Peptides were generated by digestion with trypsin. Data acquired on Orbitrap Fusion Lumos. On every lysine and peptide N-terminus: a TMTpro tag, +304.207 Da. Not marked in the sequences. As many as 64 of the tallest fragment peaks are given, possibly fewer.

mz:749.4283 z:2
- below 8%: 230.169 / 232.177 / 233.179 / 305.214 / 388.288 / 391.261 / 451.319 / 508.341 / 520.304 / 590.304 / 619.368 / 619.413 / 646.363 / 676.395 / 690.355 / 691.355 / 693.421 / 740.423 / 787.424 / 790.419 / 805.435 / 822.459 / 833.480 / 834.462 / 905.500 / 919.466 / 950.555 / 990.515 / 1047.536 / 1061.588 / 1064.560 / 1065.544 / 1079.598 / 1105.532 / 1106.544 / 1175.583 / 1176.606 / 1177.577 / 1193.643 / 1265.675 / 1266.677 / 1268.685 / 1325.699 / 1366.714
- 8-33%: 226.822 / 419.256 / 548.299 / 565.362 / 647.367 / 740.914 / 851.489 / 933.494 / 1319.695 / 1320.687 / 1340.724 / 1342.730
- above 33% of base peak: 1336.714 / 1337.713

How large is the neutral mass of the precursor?
Using (m/z − 1.00728) × 2, the mass is 1496.842 Da.

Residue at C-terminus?
K, lysine.

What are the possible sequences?
- NEVTGQGGK 99%

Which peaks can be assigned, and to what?
451.319 (y1), 508.341 (y2), 565.362 (y3), 693.421 (y4), 851.489 (y6), 950.555 (y7), 1079.598 (y8), 419.256 (b1), 548.299 (b2), 647.367 (b3), 805.435 (b5), 933.494 (b6), 990.515 (b7), 1047.536 (b8), 676.395 (y4-NH3), 833.480 (y6-H2O), 834.462 (y6-NH3), 1061.588 (y8-H2O), 787.424 (b5-H2O), 391.261 (a1), 520.304 (a2), 619.368 (a3), 905.500 (a6), 740.423 (precursor-H2O²⁺), 740.914 (precursor-NH3²⁺), 305.214 (tag ion)

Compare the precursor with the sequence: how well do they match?
Calculation gives m/z 749.4295, hence an error of -1.6 ppm.

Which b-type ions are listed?
b1, b2, b3, b5, b6, b7 and b8.

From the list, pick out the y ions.
y1, y2, y3, y4, y6, y7 and y8.

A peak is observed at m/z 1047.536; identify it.
For m/z 1047.536, the assignment is b8: the first 8 residues (NEVTGQGG), charge 1+.